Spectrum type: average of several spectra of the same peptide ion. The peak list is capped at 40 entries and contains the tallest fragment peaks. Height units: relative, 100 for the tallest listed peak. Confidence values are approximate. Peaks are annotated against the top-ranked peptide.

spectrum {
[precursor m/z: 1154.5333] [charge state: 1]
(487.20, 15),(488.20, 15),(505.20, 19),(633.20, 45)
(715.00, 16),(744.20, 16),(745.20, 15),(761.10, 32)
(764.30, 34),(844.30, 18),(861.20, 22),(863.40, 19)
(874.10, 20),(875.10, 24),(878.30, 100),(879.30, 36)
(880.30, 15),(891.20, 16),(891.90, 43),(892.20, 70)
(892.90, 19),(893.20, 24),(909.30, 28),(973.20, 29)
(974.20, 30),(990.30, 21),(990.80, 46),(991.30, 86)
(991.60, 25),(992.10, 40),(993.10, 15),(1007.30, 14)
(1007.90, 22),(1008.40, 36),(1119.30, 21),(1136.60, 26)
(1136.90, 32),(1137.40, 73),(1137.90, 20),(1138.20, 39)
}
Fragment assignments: 505.20 y4; 633.20 y6 +GA; 764.30 y7 +M; 878.30 y8 +N; 909.30 b8; 1008.40 b9 +V; 487.20 y4-H2O; 488.20 y4-NH3; 891.20 b8-H2O; 990.30 b9-H2O; 991.30 b9-NH3; 1137.40 precursor-NH3; 879.30 y8+i
Assignment: FENMGAQMVK
Chance of being right: 99%
Modifications: none | Formula: C49H79N13O15S2 | Calculated mass: 1153.5260 Da | Intensity explained: 42% | Bonds covered: 6 of 9

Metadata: Source organism: Escherichia coli. These are CID spectra. Fragments were measured at unit resolution, so match them within 0.5 m/z.